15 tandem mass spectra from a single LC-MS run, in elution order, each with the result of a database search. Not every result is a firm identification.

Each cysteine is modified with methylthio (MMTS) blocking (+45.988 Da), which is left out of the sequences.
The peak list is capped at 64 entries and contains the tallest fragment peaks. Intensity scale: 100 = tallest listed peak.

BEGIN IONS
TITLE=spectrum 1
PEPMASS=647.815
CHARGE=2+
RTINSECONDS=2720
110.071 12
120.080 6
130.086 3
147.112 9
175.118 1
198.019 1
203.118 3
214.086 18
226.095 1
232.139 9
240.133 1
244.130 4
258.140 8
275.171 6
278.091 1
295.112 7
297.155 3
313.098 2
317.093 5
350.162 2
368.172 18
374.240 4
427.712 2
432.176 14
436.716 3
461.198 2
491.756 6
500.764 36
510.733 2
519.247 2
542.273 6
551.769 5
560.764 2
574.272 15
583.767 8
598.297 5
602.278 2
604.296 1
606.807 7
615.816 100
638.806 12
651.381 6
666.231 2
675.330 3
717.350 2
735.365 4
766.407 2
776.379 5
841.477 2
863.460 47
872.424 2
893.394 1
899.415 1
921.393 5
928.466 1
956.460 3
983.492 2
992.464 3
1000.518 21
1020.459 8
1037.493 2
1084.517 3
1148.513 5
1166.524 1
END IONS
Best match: FM(+15.99)HPDGVVVQK + a sodium ion in place of a proton (+21.982 Da) (site open)
Reliability: strong
Alternative assignments: -
Explained peaks: imm. H = 110.071, imm. F = 120.080, y1-NH3 = 130.086, y1 = 147.112, y2 = 275.171, b2 = 295.112, b3-CH4SO = 368.172, y3 = 374.240, b8++ = 461.198, y9-H2O++ = 491.756, y9++ = 500.764, b9++ = 510.733, precursor-CH4SO++ = 615.816, precursor-H2O++ = 638.806, b5 = 666.231, y7 = 766.407, y8 = 863.460, a8 = 893.394, b8 = 921.393, b9-CH4SO = 956.460, y9-NH3 = 983.492, a9 = 992.464, y9 = 1000.518, b9 = 1020.459, b10-CH4SO = 1084.517, b10 = 1148.513

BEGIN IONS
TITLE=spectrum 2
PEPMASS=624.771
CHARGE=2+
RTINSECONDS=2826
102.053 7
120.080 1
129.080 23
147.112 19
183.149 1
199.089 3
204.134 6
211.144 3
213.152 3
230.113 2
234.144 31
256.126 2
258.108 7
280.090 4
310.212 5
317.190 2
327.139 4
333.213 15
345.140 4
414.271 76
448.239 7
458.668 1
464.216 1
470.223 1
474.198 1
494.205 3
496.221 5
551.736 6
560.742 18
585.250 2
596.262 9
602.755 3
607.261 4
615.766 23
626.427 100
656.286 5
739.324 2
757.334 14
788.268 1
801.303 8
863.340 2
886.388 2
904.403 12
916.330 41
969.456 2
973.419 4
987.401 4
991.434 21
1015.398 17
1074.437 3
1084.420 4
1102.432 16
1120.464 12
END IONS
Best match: GAESFTADDVSK plus a sodium ion in place of a proton (+21.982 Da), site not determined
Reliability: strong
Alternative assignments: -
Explained peaks: imm. F = 120.080, y1 = 147.112, a3 = 230.113, y2 = 234.144, b3 = 258.108, y3 = 333.213, b4 = 345.140, y4 = 448.239, b5-H2O = 474.198, y9++ = 496.221, y10-H2O++ = 551.736, y10++ = 560.742, y5 = 585.250, y11++ = 596.262, precursor-H2O++ = 615.766, y6 = 656.286, y7-H2O = 739.324, y7 = 757.334, b8 = 801.303, y8-H2O = 886.388, y8 = 904.403, b9 = 916.330, y9-H2O = 973.419, a10 = 987.401, y9 = 991.434, b10 = 1015.398, a11 = 1074.437, b11-H2O = 1084.420, b11 = 1102.432

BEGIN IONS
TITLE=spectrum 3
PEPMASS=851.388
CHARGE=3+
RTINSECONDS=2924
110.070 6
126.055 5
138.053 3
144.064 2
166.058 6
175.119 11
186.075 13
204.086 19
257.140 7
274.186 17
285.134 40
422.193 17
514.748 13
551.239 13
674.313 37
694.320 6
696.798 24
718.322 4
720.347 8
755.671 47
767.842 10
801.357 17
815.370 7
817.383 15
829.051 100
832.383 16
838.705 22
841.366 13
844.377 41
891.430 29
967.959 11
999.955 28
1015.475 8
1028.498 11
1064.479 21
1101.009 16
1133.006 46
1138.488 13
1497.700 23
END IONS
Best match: FHHEHEVVM(+15.99)NSASHGSWGTEVR selected as M+3
Reliability: strong
Alternative assignments: -
Elemental formula: C109H157N35O35S | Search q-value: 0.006
Explained peaks: imm. H = 110.070, y1 = 175.119, a2 = 257.140, y2 = 274.186, b2 = 285.134, b3 = 422.193, y9++ = 514.748, b4 = 551.239, y13++ = 694.320, y20+++ = 755.671, y14++ = 767.842, y21+++ = 801.357, precursor-CH4SO+++ = 829.051, precursor-H2O+++ = 844.377, y8 = 891.430, y18-CH4SO++ = 967.959, y18++ = 999.955, b8 = 1015.475, y9 = 1028.498, y19++ = 1064.479, y20-CH4SO++ = 1101.009, y20++ = 1133.006, b20++ = 1138.488

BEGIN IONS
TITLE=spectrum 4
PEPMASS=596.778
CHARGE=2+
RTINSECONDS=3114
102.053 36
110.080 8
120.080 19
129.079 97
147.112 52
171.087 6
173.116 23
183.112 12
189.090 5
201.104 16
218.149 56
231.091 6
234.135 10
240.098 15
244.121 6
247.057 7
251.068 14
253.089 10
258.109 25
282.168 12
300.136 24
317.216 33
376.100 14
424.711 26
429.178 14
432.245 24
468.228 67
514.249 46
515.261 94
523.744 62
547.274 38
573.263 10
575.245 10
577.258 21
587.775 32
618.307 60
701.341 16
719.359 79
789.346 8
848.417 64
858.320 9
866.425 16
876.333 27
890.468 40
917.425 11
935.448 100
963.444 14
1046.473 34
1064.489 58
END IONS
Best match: GAESFT(-18.01)ADDVAK
Reliability: weak
Alternative assignments: GAES(-18.01)FTADDVAK (weak)
These differ only in where the modification sits.
Explained peaks (first sequence): imm. F = 120.080, y1 = 147.112, y2 = 218.149, b3-H2O = 240.098, b3 = 258.109, y3 = 317.216, y8++ = 424.711, y4 = 432.245, y9++ = 468.228, y10-H2O++ = 523.744, y5 = 547.274, b6 = 575.245, precursor-H2O++ = 587.775, y6 = 618.307, y7 = 701.341, y8 = 848.417, b9-H2O = 858.320, b9 = 876.333, y9-H2O = 917.425, y9 = 935.448, y10-H2O = 1046.473, y10 = 1064.489

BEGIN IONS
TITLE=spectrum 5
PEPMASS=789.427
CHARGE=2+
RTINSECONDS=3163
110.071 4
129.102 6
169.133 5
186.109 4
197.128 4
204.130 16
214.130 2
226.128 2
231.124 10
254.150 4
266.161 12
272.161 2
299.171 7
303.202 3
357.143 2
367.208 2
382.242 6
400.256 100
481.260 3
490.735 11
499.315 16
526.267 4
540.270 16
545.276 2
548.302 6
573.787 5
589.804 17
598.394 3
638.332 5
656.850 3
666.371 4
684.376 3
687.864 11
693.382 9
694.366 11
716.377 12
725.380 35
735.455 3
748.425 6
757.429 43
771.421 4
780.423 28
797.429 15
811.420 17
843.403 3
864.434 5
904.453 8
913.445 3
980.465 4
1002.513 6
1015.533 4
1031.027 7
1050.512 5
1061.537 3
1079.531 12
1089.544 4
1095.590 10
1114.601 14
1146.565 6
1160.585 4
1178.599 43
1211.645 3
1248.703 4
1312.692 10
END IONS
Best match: KHTM(+15.99)ESLHVVPVGK
Reliability: moderate
Alternative assignments: -
Explained peaks: imm. H = 110.071, y1-H2O = 129.102, internal VP-CO = 169.133, internal VP = 197.128, internal PVG = 254.150, b2 = 266.161, y3 = 303.202, b3 = 367.208, y4-H2O = 382.242, y4 = 400.256, b8++ = 490.735, b9++ = 540.270, b10++ = 589.804, y6 = 598.394, b11++ = 638.332, y12++ = 656.850, b12++ = 687.864, y13-CH4SO++ = 693.382, b13++ = 716.377, y13++ = 725.380, y7 = 735.455, precursor-CH4SO++ = 757.429, precursor-H2O++ = 780.423, b7 = 843.403, b8 = 980.465, b9-CH4SO = 1015.533, b9 = 1079.531, b10-CH4SO = 1114.601, b10-H2O = 1160.585, b10 = 1178.599, y11 = 1211.645, y12-CH4SO = 1248.703, y12 = 1312.692

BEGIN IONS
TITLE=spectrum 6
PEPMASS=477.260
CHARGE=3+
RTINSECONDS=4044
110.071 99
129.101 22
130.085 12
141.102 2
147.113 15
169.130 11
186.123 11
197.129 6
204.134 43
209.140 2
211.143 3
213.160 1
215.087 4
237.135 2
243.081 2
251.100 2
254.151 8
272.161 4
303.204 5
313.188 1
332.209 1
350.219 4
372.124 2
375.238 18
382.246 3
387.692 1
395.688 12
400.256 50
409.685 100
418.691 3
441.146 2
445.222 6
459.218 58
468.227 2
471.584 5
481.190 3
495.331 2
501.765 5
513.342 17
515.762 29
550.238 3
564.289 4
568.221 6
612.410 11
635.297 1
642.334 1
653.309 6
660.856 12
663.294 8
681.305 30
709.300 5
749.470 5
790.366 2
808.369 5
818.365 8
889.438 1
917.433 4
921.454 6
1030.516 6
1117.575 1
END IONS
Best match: HT(-18.01)MESLHVIPVGK
Reliability: weak
Alternative assignments: HTME(-18.01)SLHVIPVGK (very weak); HTMES(-18.01)LHVIPVGK (very weak)
These differ only in where the modification sits.
Explained peaks (first sequence): imm. H = 110.071, y1-H2O = 129.101, y1-NH3 = 130.085, y1 = 147.113, y2-H2O = 186.123, internal PV = 197.129, y2 = 204.134, internal HV-CO = 209.140, internal IP = 211.143, internal VI = 213.160, internal T(-18.01)M = 215.087, internal HV = 237.135, internal PVG = 254.151, y3 = 303.204, internal LHV = 350.219, y7++ = 375.238, y4-H2O = 382.246, y4 = 400.256, b7++ = 409.685, b8++ = 459.218, precursor-NH3+++ = 471.584, b4 = 481.190, y5 = 513.342, b9++ = 515.762, b10++ = 564.289, b5 = 568.221, y6 = 612.410, b12++ = 642.334, a6 = 653.309, b6-H2O = 663.294, b6 = 681.305, y7 = 749.470, a7 = 790.366, b7 = 818.365, a8 = 889.438, b8 = 917.433, b9 = 1030.516

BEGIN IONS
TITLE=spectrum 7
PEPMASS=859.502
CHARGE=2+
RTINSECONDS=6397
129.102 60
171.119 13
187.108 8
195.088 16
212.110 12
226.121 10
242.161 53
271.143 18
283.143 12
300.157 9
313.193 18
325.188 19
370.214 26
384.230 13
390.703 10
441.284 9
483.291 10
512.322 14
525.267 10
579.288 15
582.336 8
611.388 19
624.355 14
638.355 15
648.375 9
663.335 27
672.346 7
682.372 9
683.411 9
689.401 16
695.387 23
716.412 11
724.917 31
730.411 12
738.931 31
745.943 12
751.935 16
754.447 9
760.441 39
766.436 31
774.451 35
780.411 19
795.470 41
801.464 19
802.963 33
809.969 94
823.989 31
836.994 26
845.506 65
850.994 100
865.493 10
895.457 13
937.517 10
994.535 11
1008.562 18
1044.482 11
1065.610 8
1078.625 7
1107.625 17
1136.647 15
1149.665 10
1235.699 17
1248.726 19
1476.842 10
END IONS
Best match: IQAAVVAGNKPNLAE(-18.01)LK
Reliability: moderate
Alternative assignments: -
Explained peaks: y1-H2O = 129.102, internal QAA = 271.143, internal PNL = 325.188, b4 = 384.230, b5 = 483.291, b12++ = 582.336, y15-NH3++ = 730.411, y15++ = 738.931, y7 = 766.436, y16++ = 802.963, precursor-NH3++ = 850.994, y10 = 1065.610, y11 = 1136.647, y12 = 1235.699, y15 = 1476.842

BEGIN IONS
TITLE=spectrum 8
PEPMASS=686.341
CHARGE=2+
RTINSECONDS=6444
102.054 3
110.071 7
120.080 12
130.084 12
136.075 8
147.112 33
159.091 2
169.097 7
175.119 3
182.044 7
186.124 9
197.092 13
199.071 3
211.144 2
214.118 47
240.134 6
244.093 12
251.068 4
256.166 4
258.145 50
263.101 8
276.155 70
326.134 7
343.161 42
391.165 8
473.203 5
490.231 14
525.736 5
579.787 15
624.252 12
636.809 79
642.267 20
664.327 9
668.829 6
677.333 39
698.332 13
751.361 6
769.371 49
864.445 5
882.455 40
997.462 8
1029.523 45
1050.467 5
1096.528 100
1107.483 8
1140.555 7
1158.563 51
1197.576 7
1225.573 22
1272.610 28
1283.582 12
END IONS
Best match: VNEFIAAITDEK with a sodium ion in place of a proton (+21.982 Da); the site is not settled
Reliability: strong
Alternative assignments: -
Explained peaks: imm. E = 102.054, imm. F = 120.080, y1 = 147.112, a2 = 186.124, b2-NH3 = 197.092, b2 = 214.118, internal NE = 244.093, internal IAA = 256.166, y2-H2O = 258.145, y2 = 276.155, b3-NH3 = 326.134, b3 = 343.161, b4-NH3 = 473.203, b4 = 490.231, y10++ = 579.787, y11++ = 636.809, precursor-H2O++ = 677.333, y6 = 698.332, y7-H2O = 751.361, y7 = 769.371, y8-H2O = 864.445, y8 = 882.455, y9 = 1029.523, b10 = 1096.528, y10-H2O = 1140.555, y10 = 1158.563, a11 = 1197.576, b11 = 1225.573, y11 = 1272.610

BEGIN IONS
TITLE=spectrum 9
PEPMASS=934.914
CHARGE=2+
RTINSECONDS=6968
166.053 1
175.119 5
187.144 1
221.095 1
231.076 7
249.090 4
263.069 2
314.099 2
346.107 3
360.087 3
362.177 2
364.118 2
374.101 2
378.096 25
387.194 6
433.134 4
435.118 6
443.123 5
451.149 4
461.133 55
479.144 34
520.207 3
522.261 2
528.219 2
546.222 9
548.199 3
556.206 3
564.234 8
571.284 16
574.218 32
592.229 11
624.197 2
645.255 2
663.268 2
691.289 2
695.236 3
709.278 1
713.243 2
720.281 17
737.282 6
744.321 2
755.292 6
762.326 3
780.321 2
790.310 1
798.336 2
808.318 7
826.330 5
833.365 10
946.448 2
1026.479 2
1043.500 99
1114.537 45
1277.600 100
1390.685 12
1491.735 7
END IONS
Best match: DDM(+15.99)TIYAPILCP(+15.99)APDR
Reliability: moderate
Alternative assignments: -
Explained peaks: y1 = 175.119, internal M(+15.99)T-CO = 221.095, internal M(+15.99)T = 249.090, internal DM(+15.99) = 263.069, b3-CH4SO = 314.099, internal DM(+15.99)T-H2O = 346.107, b3-H2O = 360.087, internal M(+15.99)TI = 362.177, internal DM(+15.99)T = 364.118, b3 = 378.096, a4 = 451.149, b4-H2O = 461.133, b4 = 479.144, a5 = 564.234, y5 = 571.284, b5-H2O = 574.218, b5 = 592.229, b6-CH4SO = 691.289, y6 = 720.281, b6-H2O = 737.282, b6 = 755.292, b7-CH4SO = 762.326, a7 = 798.336, b7-H2O = 808.318, b7 = 826.330, y7 = 833.365, y8 = 946.448, y9-NH3 = 1026.479, y9 = 1043.500, y10 = 1114.537, y11 = 1277.600, y12 = 1390.685, y13 = 1491.735

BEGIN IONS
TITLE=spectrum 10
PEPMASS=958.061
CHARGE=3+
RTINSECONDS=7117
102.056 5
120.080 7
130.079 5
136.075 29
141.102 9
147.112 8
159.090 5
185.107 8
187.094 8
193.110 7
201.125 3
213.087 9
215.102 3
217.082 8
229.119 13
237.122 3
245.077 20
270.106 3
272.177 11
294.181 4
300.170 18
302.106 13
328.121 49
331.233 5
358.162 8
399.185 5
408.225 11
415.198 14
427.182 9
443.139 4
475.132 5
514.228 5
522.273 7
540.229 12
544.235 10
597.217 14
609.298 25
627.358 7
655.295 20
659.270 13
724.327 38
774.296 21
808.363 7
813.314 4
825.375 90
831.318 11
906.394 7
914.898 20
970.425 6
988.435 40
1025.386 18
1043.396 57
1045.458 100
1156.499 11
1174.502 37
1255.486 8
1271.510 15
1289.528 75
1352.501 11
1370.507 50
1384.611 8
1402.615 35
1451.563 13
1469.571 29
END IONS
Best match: LWDEDDGPDPDDVLDEGYTDSNGGFK selected as M+1
Reliability: very strong
Alternative assignments: -
Elemental formula: C123H171N29O51 | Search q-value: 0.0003
Explained peaks: imm. E = 102.056, imm. F = 120.080, imm. Y = 136.075, y1 = 147.112, imm. W = 159.090, internal LD-CO = 201.125, internal PD = 213.087, internal DV = 215.102, internal TD = 217.082, internal LD = 229.119, internal DE = 245.077, internal DGP = 270.106, a2 = 272.177, y2 = 294.181, b2 = 300.170, internal LDE = 358.162, y4 = 408.225, b3 = 415.198, internal PDDV = 427.182, internal DPDD = 443.139, internal DEDD = 475.132, y10-H2O++ = 514.228, y5 = 522.273, y6 = 609.298, internal PDDVLD = 655.295, b5 = 659.270, y7 = 724.327, b6 = 774.296, b7-H2O = 813.314, y8 = 825.375, b7 = 831.318, y17++ = 914.898, y9-H2O = 970.425, y9 = 988.435, b9-H2O = 1025.386, b9 = 1043.396, y10 = 1045.458, y11-H2O = 1156.499, y11 = 1174.502, b11 = 1255.486, y12-H2O = 1271.510, y12 = 1289.528, b12-H2O = 1352.501, b12 = 1370.507, y13-H2O = 1384.611, y13 = 1402.615, b13-H2O = 1451.563, b13 = 1469.571

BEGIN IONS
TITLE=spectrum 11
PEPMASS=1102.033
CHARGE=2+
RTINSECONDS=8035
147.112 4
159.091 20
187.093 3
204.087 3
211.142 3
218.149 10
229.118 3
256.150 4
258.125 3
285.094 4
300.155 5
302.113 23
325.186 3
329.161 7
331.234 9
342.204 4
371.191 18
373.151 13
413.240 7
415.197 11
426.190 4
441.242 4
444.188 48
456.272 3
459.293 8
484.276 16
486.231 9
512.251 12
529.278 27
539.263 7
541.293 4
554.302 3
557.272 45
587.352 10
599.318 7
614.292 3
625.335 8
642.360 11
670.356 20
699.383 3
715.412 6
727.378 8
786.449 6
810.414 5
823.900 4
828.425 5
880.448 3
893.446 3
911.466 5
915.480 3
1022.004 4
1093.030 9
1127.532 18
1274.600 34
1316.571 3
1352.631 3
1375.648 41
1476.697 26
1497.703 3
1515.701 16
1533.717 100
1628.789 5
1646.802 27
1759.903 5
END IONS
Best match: AAWDLLGTTFN(-17.03)DEAQQQLAK
Reliability: moderate
Alternative assignments: -
Explained peaks: y1 = 147.112, imm. W = 159.091, y2 = 218.149, internal DL = 229.118, internal AW = 258.125, internal WD = 302.113, b3 = 329.161, y3 = 331.234, internal DLL = 342.204, internal AWD = 373.151, internal WDL = 415.197, b4 = 444.188, y4 = 459.293, internal AWDL = 486.231, a5 = 529.278, b5-H2O = 539.263, b5 = 557.272, y5 = 587.352, a6 = 642.360, b6 = 670.356, a7 = 699.383, y6 = 715.412, b7 = 727.378, y7 = 786.449, b8-H2O = 810.414, y15++ = 823.900, b8 = 828.425, y16++ = 880.448, b9-H2O = 911.466, y18-H2O++ = 1022.004, precursor-H2O++ = 1093.030, y10 = 1127.532, y11 = 1274.600, y12 = 1375.648, y13 = 1476.697, y14-H2O = 1515.701, y14 = 1533.717, y15-H2O = 1628.789, y15 = 1646.802

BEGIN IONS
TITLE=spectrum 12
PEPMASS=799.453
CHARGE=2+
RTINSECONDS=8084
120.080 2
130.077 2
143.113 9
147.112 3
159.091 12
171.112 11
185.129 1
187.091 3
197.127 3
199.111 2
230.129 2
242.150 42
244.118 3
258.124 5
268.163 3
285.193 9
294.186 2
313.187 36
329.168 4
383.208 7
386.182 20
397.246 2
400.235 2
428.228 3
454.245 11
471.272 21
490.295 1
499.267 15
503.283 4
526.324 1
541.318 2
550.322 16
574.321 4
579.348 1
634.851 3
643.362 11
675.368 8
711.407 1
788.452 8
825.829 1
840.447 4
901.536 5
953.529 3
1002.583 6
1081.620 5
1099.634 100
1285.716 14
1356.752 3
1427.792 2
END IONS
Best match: GIAAWPTLLTANQ(+0.98)LK
Reliability: weak
Alternative assignments: GIAAWPTLLTAN(+0.98)QLK (weak)
These differ only in where the modification sits.
Explained peaks (first sequence): y1 = 147.112, imm. W = 159.091, b2 = 171.112, internal IA = 185.129, internal AW-CO = 230.129, b3 = 242.150, internal AW = 258.124, a4 = 285.193, b4 = 313.187, a5 = 471.272, b5 = 499.267, y4 = 503.283, internal PTLLT = 526.324, y10-H2O++ = 541.318, y10++ = 550.322, y5 = 574.321, y11-NH3++ = 634.851, y11++ = 643.362, y6 = 675.368, y7 = 788.452, y8 = 901.536, y9 = 1002.583, y10-H2O = 1081.620, y10 = 1099.634, y11 = 1285.716, y12 = 1356.752, y13 = 1427.792

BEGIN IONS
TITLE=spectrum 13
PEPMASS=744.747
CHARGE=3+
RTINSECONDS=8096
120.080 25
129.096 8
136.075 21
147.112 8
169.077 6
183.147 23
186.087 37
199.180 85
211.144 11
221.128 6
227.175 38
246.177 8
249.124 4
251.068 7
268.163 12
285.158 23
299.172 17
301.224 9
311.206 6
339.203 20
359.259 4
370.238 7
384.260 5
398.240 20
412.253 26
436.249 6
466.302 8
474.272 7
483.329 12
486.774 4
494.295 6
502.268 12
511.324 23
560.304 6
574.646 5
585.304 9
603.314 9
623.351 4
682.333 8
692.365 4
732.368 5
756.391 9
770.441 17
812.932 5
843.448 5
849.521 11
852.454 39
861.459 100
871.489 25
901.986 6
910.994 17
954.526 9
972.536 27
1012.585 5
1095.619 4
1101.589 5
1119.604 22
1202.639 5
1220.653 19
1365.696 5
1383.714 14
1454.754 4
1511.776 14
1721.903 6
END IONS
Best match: LIGQVPIGAYTFTTAT(-18.01)QEIVK
Reliability: weak
Alternative assignments: LIGQVPIGAYTFTTATQE(-18.01)IVK (very weak)
These differ only in where the modification sits.
Explained peaks (first sequence): imm. F = 120.080, imm. Y = 136.075, y1 = 147.112, internal PI-CO = 183.147, internal GQ = 186.087, a2 = 199.180, internal PI = 211.144, internal TF-CO = 221.128, b2 = 227.175, internal TF = 249.124, internal GQV = 285.158, internal IGQ = 299.172, internal PIGA = 339.203, a4 = 384.260, internal IGQV = 398.240, b4 = 412.253, y8++ = 436.249, a5 = 483.329, y9++ = 486.774, b5-NH3 = 494.295, internal PIGAY = 502.268, b5 = 511.324, y10++ = 560.304, internal PIGAYT = 603.314, y12++ = 692.365, y14++ = 756.391, y7 = 770.441, y15++ = 812.932, b9 = 849.521, y16-H2O++ = 852.454, y16++ = 861.459, y8 = 871.489, y17-H2O++ = 901.986, y17++ = 910.994, y9-H2O = 954.526, y9 = 972.536, b10 = 1012.585, b11-H2O = 1095.619, y10-H2O = 1101.589, y10 = 1119.604, y11-H2O = 1202.639, y11 = 1220.653, y12-H2O = 1365.696, y12 = 1383.714, y13 = 1454.754, y14 = 1511.776, y16 = 1721.903

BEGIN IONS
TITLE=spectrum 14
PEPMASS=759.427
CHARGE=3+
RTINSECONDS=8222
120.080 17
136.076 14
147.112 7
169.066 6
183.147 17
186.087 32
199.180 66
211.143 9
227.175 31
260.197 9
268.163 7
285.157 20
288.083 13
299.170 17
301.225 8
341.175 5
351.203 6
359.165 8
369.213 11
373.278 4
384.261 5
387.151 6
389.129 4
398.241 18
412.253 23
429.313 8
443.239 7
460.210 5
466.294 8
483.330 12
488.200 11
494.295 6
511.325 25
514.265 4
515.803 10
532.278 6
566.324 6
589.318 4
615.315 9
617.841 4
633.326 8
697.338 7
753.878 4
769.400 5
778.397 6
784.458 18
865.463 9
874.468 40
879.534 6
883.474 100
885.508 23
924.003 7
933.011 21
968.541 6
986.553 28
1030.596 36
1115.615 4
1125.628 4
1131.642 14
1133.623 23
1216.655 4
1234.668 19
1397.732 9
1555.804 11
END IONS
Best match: LIGQVPIGTYTFTTAT(-18.01)QEIIK
Reliability: weak
Alternative assignments: LIGQVPIGTYTFTTATQE(-18.01)IIK (weak)
These differ only in where the modification sits.
Explained peaks (first sequence): imm. F = 120.080, imm. Y = 136.076, y1 = 147.112, internal GQ = 186.087, a2 = 199.180, internal PI = 211.143, b2 = 227.175, y2 = 260.197, internal GQV = 285.157, internal IGQ = 299.170, internal PIGT = 369.213, y3 = 373.278, a4 = 384.261, internal IGQV = 398.241, b4 = 412.253, a5 = 483.330, b5-NH3 = 494.295, b5 = 511.325, internal PIGTY = 532.278, y11++ = 617.841, internal PIGTYT = 633.326, y14-H2O++ = 769.400, y14++ = 778.397, y7 = 784.458, y16-H2O++ = 874.468, b9 = 879.534, y16++ = 883.474, y8 = 885.508, y17-H2O++ = 924.003, y17++ = 933.011, y9-H2O = 968.541, y9 = 986.553, y10-H2O = 1115.615, b11-H2O = 1125.628, y10 = 1133.623, y11-H2O = 1216.655, y11 = 1234.668, y12 = 1397.732, y14 = 1555.804

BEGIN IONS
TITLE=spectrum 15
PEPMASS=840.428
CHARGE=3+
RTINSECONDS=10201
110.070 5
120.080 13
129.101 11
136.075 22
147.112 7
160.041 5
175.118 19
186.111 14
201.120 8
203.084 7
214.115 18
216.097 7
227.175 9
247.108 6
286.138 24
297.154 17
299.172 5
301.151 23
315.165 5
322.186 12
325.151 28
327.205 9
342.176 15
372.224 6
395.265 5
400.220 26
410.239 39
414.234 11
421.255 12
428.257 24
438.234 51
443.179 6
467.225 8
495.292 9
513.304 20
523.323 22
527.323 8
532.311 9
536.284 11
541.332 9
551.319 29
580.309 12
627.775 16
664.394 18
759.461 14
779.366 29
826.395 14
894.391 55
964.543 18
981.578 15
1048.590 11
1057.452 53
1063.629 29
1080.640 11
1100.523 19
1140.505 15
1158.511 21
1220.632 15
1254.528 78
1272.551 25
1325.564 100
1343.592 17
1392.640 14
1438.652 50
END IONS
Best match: not identified

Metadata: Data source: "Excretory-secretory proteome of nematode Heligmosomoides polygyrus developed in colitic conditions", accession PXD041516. This one is from Heligmosomoides polygyrus bakeri. Experimental condition: material: excretory-secretory products; time: L4 stage (6 days post infection). Digested with trypsin. Run on LTQ Orbitrap Elite.